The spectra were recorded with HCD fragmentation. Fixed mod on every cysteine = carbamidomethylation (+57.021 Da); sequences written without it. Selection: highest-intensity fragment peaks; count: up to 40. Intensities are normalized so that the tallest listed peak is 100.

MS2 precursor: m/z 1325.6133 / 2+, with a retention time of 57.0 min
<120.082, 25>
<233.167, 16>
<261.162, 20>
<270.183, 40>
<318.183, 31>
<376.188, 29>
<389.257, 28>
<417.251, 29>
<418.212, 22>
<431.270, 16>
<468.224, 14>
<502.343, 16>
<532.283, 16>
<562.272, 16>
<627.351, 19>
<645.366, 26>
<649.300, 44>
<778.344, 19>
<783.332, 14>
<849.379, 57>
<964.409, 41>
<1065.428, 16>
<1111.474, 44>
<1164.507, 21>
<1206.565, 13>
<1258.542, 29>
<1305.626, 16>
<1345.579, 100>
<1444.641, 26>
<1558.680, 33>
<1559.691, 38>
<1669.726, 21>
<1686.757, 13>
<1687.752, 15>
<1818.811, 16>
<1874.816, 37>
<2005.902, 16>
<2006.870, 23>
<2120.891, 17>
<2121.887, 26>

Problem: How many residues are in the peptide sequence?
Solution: Peptide length = 24 residues.

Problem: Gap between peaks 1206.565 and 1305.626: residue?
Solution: The peaks are 99.061 apart, matching valine (V) with residue mass 99.068.

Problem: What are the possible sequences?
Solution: VGIFLDMGMQNVSFFDAESGSHVY - firm

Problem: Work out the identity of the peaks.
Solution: 120.082: Imm-F, 233.167: internal-IF-CO, 261.162: internal-IF, 270.183: b3, 318.183: internal-GIF, 376.188: internal-FLD, 389.257: a4, 417.251: b4, 418.212: y3, 431.270: internal-GIFL, 562.272: y5, 627.351: b6-H2O, 645.366: b6, 649.300: y6, 778.344: y7, 849.379: y8, 964.409: y9, 1111.474: y10, 1206.565: b11, 1258.542: y11, 1305.626: b12, 1345.579: y12, 1444.641: y13, 1558.680: y14, 1559.691: y14 13C, 1669.726: y15-NH3, 1686.757: y15, 1687.752: y15 13C, 1874.816: y17, 2120.891: y19, 2121.887: y19 13C

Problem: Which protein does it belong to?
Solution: Ret finger protein-like 2 (RFPL2, O75678), residues 306 to 329; it is shared, with other genes numbering 1.

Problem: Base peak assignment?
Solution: The m/z 1345.579 peak is y12, meaning the last 12 residues (SFFDAESGSHVY), charge 1+.

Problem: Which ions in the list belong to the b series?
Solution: b3, b4, b6, b11 and b12.